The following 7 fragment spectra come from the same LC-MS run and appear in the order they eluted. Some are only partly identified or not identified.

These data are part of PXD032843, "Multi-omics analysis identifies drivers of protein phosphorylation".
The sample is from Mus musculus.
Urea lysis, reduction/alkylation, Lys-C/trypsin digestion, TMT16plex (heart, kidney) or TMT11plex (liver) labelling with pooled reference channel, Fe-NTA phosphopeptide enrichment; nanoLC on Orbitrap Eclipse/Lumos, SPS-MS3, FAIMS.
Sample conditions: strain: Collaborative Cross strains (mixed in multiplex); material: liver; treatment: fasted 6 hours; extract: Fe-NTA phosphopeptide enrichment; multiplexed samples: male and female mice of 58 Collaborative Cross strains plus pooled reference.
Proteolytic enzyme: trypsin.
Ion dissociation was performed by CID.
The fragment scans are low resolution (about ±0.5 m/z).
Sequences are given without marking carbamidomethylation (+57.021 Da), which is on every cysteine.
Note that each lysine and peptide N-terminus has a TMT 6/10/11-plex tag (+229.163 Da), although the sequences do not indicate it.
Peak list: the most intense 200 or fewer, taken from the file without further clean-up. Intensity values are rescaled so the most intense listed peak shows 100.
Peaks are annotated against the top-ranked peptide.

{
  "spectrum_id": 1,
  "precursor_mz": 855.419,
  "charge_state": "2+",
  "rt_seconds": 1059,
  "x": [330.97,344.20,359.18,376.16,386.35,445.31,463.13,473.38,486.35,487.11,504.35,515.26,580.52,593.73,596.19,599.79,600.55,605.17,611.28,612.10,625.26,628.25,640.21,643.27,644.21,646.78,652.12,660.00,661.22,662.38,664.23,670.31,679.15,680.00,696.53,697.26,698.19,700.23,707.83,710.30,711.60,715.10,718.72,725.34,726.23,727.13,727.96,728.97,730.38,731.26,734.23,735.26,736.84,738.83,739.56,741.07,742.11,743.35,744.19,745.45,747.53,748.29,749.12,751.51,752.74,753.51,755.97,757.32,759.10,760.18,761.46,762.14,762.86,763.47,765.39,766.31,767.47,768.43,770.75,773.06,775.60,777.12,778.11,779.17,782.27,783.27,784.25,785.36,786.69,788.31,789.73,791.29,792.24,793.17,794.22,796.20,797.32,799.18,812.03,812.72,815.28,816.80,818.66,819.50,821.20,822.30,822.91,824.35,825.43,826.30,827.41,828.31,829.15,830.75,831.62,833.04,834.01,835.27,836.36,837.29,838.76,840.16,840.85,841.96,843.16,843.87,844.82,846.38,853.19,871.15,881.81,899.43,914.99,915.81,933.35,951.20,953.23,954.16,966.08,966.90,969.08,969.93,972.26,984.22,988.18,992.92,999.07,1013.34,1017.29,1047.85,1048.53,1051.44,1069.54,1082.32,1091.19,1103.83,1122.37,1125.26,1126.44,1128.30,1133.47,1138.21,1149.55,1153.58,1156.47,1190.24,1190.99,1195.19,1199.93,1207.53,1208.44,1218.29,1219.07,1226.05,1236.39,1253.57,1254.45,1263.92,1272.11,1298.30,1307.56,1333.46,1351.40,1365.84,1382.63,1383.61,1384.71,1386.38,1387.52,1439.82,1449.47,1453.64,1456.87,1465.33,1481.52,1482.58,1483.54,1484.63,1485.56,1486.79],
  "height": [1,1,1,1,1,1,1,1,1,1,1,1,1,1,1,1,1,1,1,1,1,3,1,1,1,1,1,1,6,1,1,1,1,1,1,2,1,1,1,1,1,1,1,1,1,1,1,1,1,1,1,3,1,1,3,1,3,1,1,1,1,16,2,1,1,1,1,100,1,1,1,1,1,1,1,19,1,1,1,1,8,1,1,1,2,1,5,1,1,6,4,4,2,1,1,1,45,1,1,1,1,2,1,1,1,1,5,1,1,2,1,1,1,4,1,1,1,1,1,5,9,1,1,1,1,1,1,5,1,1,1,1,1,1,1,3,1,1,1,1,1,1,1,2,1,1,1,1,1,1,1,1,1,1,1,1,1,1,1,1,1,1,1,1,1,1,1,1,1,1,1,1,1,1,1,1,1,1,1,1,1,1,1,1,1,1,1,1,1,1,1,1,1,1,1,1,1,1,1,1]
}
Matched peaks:
mz,ion
661.22,y4
628.25,b3
784.25,b5-98
846.38,parent-18^2
662.38,y4 isotope
785.36,b5-98 isotope
Top candidate: REISS[+79.9663]S[+79.9663]PTSK (45%); REIS[+79.9663]SS[+79.9663]PTSK (30%); something else (25%)
Localization is not certain.

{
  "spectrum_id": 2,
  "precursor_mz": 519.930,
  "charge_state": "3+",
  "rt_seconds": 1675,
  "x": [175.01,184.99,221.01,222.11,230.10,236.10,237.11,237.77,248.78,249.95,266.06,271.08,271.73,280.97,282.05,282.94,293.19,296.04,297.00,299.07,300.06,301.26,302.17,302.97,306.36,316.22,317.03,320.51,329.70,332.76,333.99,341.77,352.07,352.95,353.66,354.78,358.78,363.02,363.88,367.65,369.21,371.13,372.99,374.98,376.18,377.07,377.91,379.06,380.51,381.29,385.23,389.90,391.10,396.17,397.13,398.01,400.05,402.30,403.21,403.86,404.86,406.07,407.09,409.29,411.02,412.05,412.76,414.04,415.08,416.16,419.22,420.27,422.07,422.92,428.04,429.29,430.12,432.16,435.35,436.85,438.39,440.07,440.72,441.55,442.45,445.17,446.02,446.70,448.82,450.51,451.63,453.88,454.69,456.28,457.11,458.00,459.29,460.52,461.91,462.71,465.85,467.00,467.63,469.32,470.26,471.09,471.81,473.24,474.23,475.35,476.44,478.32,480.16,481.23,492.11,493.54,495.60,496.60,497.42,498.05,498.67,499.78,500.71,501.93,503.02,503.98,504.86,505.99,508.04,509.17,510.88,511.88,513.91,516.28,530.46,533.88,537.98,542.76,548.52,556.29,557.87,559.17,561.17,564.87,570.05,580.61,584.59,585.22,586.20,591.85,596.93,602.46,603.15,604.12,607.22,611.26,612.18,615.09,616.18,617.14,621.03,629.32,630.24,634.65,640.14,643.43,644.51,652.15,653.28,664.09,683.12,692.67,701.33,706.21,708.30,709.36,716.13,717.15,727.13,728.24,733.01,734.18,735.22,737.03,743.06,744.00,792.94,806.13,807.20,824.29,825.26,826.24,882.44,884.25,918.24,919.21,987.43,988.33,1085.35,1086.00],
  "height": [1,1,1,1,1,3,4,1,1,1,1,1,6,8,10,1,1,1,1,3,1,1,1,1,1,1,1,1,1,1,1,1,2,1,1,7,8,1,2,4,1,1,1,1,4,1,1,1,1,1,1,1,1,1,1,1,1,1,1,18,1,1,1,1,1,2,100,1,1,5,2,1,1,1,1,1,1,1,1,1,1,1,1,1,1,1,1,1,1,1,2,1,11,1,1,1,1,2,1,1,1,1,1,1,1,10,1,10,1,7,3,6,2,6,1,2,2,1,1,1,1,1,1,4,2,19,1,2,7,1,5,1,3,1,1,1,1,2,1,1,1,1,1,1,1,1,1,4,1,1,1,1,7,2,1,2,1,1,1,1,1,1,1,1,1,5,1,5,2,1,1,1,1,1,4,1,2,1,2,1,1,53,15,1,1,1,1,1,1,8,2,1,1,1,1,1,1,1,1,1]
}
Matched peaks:
mz,ion
376.18,y1
473.24,y2
237.11,y2^2
824.29,y5
412.76,y5^2
478.32,y6^2
603.15,b5
734.18,b6
367.65,b6^2
416.16,b7^2
271.73,y3-98^2
403.86,y5-18^2
585.22,b5-18
358.78,b6-18^2
513.91,parent-18^3
377.07,y1 isotope
474.23,y2 isotope
586.20,b5-18 isotope
604.12,b5 isotope
735.22,b6 isotope
825.26,y5 isotope
Top candidate: SGAASMPSS[+79.9663]PK (95%)

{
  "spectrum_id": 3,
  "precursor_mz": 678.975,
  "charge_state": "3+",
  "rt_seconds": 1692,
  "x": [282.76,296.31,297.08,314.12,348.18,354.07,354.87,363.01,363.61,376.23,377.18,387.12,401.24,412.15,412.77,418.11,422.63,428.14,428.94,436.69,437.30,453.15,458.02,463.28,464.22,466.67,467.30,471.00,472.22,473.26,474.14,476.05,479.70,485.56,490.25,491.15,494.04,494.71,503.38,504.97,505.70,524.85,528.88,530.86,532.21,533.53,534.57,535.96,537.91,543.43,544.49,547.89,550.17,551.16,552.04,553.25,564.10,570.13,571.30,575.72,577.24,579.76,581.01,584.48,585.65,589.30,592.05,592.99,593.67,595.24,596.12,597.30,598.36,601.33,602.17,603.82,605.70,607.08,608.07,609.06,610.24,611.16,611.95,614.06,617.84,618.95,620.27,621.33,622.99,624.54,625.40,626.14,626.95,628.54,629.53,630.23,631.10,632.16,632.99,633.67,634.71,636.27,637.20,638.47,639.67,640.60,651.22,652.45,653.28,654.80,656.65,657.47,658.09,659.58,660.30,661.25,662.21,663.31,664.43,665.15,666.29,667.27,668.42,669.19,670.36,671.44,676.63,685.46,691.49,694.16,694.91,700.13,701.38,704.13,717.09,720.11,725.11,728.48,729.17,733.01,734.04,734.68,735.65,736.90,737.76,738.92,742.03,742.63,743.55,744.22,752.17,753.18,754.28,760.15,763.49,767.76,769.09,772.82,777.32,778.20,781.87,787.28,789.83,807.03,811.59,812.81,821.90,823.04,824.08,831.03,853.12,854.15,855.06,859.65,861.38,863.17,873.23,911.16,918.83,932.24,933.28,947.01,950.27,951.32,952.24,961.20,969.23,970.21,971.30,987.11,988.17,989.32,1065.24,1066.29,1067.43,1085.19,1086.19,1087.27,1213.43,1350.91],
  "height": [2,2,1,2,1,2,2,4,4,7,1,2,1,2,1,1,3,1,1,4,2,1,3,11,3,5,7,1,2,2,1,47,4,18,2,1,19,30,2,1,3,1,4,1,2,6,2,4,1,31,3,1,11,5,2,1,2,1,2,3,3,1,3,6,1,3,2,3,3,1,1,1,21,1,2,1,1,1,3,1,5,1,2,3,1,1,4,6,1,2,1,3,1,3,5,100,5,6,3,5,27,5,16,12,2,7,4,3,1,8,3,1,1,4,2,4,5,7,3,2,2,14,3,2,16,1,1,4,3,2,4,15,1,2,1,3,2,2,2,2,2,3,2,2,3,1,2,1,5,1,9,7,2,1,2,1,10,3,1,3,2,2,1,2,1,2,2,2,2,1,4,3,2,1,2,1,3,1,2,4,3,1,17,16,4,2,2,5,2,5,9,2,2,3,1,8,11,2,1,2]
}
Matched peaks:
mz,ion
376.23,y1
463.28,y2
550.17,y3
637.20,y4
752.17,y5
950.27,y7
476.05,y7^2
823.04,b5
970.21,b6
485.56,b6^2
1085.19,b7
543.43,b7^2
700.13,b10^2
610.24,b4-98
494.71,b7-98^2
694.16,b11-98^2
737.76,b12-98^2
377.18,y1 isotope
464.22,y2 isotope
551.16,y3 isotope
611.16,b4-98 isotope
971.30,b6 isotope
Top candidate: S[+79.9663]SSHDFDPTDSSSK (40%); SS[+79.9663]SHDFDPTDSSSK (30%); SSS[+79.9663]HDFDPTDSSSK (30%)
Localization is not certain.

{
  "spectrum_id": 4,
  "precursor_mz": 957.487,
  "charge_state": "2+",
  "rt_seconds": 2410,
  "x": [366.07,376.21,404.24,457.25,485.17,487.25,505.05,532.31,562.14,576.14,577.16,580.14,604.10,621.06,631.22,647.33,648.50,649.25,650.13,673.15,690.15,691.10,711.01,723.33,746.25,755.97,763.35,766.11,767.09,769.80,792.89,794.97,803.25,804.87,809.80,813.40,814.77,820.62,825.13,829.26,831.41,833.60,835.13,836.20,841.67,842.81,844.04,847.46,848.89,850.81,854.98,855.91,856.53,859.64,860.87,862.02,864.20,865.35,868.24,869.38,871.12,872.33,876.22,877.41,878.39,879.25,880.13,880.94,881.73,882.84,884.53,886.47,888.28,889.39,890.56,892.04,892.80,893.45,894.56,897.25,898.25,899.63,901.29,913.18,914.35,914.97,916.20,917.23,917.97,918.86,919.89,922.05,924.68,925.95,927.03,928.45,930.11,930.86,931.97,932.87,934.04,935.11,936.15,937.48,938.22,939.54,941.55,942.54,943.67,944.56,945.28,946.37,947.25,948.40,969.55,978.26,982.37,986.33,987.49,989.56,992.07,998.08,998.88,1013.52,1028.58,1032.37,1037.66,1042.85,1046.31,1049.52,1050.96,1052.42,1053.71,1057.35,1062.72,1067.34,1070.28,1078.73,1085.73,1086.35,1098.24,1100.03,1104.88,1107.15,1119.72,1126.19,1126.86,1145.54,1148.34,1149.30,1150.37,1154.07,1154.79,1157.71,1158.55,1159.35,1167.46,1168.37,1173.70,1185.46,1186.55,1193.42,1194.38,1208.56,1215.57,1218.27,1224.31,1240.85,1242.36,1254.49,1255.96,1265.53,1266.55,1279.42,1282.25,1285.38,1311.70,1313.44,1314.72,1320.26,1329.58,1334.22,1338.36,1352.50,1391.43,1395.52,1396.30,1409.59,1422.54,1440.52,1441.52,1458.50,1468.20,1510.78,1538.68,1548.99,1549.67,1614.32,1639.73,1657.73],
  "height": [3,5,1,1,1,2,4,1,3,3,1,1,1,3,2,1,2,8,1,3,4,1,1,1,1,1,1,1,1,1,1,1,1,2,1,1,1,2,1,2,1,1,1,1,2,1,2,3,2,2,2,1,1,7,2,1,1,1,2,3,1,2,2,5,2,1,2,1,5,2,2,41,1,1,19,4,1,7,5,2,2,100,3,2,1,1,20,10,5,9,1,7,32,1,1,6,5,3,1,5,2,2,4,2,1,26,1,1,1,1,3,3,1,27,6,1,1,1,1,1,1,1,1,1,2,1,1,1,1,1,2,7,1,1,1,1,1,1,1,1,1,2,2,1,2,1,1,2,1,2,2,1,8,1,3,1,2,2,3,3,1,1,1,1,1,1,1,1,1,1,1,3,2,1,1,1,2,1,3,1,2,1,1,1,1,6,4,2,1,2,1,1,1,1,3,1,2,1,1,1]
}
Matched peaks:
mz,ion
1265.53,y9
562.14,b4
649.25,b5
847.46,b7
1538.68,b13
969.55,y7-98
631.22,b5-18
916.20,b8-98
948.40,parent-18^2
650.13,b5 isotope
917.23,b8-98 isotope
1266.55,y9 isotope
Top candidate: SSTGSPTS[+79.9663]PINAEK (98%)

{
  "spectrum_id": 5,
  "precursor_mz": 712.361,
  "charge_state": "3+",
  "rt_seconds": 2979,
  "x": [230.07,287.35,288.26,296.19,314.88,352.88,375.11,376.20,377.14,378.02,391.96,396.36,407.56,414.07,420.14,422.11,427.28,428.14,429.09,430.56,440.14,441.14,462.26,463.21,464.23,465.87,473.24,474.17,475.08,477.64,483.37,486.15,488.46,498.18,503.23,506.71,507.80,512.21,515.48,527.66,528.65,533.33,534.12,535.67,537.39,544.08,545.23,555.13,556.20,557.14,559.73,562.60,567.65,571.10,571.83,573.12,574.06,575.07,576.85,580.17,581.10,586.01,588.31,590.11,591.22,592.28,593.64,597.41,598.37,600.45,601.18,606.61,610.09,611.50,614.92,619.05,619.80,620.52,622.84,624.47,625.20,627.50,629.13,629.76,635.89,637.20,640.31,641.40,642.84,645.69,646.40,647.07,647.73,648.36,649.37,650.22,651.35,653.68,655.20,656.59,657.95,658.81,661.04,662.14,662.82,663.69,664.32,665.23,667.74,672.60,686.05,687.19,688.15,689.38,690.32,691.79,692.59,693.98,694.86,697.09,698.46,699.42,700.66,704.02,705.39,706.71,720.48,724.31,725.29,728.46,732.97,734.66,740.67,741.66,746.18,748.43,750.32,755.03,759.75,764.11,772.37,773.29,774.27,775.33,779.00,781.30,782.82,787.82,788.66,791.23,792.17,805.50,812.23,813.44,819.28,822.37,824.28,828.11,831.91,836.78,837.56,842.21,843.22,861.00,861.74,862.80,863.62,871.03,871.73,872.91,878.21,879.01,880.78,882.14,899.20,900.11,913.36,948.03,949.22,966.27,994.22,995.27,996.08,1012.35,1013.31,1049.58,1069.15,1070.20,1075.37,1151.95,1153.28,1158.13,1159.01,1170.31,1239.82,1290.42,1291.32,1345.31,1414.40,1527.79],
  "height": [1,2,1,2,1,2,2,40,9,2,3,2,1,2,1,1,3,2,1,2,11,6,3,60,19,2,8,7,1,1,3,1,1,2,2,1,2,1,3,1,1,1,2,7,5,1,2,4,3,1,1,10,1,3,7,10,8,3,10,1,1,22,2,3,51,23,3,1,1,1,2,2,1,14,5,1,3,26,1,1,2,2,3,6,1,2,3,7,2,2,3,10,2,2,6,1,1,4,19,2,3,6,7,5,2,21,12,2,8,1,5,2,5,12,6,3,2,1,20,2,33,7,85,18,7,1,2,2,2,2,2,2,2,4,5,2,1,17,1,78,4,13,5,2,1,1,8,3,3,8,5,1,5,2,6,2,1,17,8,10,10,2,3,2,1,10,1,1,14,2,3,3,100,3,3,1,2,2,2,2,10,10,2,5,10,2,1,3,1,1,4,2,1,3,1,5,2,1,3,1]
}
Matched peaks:
mz,ion
376.20,y1
463.21,y2
591.22,y3
440.14,y6^2
562.60,y9^2
812.23,b5
899.20,b6
1012.35,b7
1170.31,b9
586.01,b9^2
836.78,b14^2
880.78,b15^2
573.12,y3-18
498.18,b3-98
994.22,b7-18
576.85,b9-18^2
620.52,b10-18^2
663.69,b11-18^2
667.74,b12-98^2
764.11,b13-18^2
787.82,b14-98^2
828.11,b14-18^2
773.29,y5-18 or b13^2
377.14,y1 isotope
464.23,y2 isotope
592.28,y3 isotope
900.11,b6 isotope
Top candidate: AQS[+79.9663]TDSLGTSSSLQSK (70%); AQST[+79.9663]DSLGTSSSLQSK (20%); AQSTDS[+79.9663]LGTSSSLQSK (5%)
Localization is not certain.

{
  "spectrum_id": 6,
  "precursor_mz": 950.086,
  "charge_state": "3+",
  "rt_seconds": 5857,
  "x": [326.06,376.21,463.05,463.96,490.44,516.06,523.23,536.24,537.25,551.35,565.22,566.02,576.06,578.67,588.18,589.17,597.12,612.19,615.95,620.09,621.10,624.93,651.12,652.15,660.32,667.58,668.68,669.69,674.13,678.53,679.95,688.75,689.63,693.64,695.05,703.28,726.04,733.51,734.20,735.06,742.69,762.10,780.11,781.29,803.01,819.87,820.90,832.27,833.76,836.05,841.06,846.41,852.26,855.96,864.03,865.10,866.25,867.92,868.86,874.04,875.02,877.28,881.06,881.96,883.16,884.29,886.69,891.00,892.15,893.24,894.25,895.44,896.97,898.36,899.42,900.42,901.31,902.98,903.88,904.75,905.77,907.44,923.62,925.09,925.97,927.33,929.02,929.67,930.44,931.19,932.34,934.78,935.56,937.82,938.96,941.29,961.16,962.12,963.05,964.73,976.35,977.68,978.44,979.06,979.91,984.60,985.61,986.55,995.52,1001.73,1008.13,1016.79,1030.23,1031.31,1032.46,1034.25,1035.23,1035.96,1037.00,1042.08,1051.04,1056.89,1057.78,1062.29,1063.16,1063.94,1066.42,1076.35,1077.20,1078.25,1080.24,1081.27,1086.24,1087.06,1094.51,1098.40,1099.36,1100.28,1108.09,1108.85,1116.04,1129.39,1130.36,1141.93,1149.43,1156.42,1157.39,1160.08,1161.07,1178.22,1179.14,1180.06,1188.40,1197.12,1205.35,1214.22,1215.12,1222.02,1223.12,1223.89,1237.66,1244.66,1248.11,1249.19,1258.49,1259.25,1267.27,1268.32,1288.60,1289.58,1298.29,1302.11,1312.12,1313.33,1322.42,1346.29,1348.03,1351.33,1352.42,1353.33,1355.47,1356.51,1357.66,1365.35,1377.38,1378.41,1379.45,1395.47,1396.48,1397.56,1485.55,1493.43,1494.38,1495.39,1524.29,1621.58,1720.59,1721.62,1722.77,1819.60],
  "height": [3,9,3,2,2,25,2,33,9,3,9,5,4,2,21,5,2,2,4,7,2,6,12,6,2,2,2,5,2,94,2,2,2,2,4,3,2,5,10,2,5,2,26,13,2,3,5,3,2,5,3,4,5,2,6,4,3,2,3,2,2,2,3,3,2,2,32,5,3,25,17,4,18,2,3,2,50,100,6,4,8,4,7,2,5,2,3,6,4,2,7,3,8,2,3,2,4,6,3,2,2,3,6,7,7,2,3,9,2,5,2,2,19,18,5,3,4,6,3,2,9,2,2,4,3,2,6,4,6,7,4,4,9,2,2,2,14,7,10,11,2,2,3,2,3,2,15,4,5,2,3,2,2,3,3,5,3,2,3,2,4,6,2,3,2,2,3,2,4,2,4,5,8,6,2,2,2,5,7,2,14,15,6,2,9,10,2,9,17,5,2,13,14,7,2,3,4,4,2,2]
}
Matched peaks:
mz,ion
376.21,y1
536.24,y2
651.12,y3
780.11,y4
893.24,y5
1030.23,y6
516.06,y6^2
565.22,y7^2
1355.47,y9
678.53,y9^2
742.69,y10^2
886.69,y12^2
962.12,b6
1077.20,b7
1178.22,b8
1493.43,b10
1099.36,b16^2
1157.39,b17^2
620.09,b4-98
1080.24,b8-98
1395.47,b10-98
1621.58,b12-98
1720.59,b13-98
1108.09,b17-98^2
901.31,b13-18^2 or b13-17^2
537.25,y2 isotope
621.10,b4-98 isotope
652.15,y3 isotope
781.29,y4 isotope
894.25,y5 isotope
963.05,b6 isotope
1494.38,b10 isotope
1721.62,b13-98 isotope
Top candidate: GYTS[+79.9663]EDDTWEPEVHLEDCK (85%); GYT[+79.9663]SEDDTWEPEVHLEDCK (10%)
Localization is not certain.

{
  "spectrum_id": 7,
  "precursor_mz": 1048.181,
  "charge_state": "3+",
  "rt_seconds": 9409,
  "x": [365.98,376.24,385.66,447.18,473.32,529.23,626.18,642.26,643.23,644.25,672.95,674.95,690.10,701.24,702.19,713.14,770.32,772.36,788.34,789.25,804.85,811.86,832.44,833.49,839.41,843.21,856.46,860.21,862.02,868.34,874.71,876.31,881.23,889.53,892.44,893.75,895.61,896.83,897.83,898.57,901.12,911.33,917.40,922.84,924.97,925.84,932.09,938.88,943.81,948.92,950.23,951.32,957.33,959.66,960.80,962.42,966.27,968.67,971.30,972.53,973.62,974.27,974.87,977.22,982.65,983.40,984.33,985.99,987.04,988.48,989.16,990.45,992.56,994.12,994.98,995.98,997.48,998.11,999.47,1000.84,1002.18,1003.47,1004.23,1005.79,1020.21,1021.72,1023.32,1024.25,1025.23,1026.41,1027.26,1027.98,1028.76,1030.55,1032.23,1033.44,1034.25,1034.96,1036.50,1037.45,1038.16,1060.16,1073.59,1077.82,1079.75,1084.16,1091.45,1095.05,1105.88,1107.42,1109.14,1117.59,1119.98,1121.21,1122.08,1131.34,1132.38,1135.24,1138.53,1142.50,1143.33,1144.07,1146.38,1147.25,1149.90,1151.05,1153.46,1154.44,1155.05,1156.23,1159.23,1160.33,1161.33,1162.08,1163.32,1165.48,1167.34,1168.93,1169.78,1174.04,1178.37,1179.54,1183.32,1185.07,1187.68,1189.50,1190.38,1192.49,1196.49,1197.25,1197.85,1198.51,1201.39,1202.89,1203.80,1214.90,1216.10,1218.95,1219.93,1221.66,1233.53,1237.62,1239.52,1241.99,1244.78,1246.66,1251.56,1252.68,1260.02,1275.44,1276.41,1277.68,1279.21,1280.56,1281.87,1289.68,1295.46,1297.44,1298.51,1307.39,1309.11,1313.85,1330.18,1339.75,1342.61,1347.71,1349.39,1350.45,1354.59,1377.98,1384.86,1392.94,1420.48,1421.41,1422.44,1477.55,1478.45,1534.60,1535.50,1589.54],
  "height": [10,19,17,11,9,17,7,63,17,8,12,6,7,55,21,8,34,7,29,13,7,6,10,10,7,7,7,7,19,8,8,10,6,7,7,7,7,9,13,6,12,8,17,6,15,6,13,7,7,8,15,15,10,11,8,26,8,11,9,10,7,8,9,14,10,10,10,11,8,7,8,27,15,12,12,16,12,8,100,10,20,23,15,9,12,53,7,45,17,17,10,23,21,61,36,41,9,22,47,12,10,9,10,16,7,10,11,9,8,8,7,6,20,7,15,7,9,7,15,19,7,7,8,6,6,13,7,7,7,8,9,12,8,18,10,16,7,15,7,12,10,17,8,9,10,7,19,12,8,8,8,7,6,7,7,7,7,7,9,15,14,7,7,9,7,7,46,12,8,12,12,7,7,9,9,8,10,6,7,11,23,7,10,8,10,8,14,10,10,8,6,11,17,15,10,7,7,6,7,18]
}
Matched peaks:
mz,ion
376.24,y1
701.24,y4
788.34,y5
962.42,y7
1196.49,y9
804.85,y13^2
862.02,y15^2
529.23,b3
642.26,b4
1349.39,b10
1420.48,b11
1477.55,b12
1534.60,b13
917.40,b16^2
770.32,y5-18
1153.46,y21-98^2
868.34,b16-98^2
924.97,b17-98^2
1251.56,b10-98 or y22^2
643.23,b4 isotope
702.19,y4 isotope
789.25,y5 isotope
1350.45,b10 isotope
1421.41,b11 isotope
1478.45,b12 isotope
1535.50,b13 isotope
Top candidate: EGLLPAS[+79.9663]DQEAGGPSDIFSSSSPLDK (80%); EGLLPASDQEAGGPS[+79.9663]DIFSSSSPLDK (5%); something else (15%)
Localization is not certain.